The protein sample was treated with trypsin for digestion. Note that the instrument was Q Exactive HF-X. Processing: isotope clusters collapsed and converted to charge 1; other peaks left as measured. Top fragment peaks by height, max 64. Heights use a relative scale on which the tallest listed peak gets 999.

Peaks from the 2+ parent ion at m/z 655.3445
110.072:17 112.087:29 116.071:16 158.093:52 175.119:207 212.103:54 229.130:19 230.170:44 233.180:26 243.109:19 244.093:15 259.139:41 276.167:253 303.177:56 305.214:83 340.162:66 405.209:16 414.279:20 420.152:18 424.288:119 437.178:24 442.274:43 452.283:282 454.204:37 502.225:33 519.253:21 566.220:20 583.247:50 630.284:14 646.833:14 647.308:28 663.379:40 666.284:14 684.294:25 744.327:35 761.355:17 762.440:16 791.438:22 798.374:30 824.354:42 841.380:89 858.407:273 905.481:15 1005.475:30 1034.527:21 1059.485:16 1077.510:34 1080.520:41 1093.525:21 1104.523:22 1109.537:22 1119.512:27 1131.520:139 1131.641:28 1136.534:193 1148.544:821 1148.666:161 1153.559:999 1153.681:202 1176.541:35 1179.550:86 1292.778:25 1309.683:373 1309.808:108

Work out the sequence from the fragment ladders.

A neutral mass of 1308.674 Da follows from the precursor at m/z 655.3445 with charge 2+.

Reading from the C-terminal end, the y series starts at water plus a proton (19.018):
y1 175.119: +156.101 = R
y2 276.167: +101.048 = T
y3 405.209: +129.042 = a mass that would fit E
y4 519.253: +114.044 = N
y5 647.308: +128.055 = Q
y6 761.355: +114.047 = N
y7 858.407: +97.052 = P
Difference between MH+ and the last y ion: 451.27 = F with the terminal +304.21

Reading the b ions from the N-terminus, with a proton (1.007) as the start:
b1 452.283: +451.276 = F with the terminal +304.21
b3 663.379: +211.096 = possibly N + P (order not shown)
b4 791.438: +128.059 = Q
b5 905.481: +114.043 = N
b6 1034.527: +129.046 = a mass that would fit E
Final b -> MH+ less water: 257.14 = possibly R + T (order not shown)

Combined: (tmtpro)-FPNQN[gap 129.046]TR. These steps give only the mass of each gap.

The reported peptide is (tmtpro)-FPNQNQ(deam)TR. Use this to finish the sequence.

Gap 129.046 -> Q(deam) (129.043)
The peptide's calculated mass is 1308.675 Da.

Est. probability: 99%
Explained peaks: 112.087: immonium R-NH3, 158.093: y1-NH3, 175.119: y1, 259.139: y2-NH3, 276.167: y2, 305.214: intact tag, 340.162: internal PNQ, 405.209: y3, 424.288: a1, 452.283: b1, 454.204: internal PNQN, 502.225: y4-NH3, 519.253: y4, 583.247: internal PNQNQ(deam), 630.284: y5-NH3, 646.833: prec-NH3++, 647.308: y5, 663.379: b3, 684.294: internal PNQNQ(deam)T, 744.327: y6-NH3, 761.355: y6, 791.438: b4, 841.380: y7-NH3, 858.407: y7, 905.481: b5, 1034.527: b6, 1309.683: prec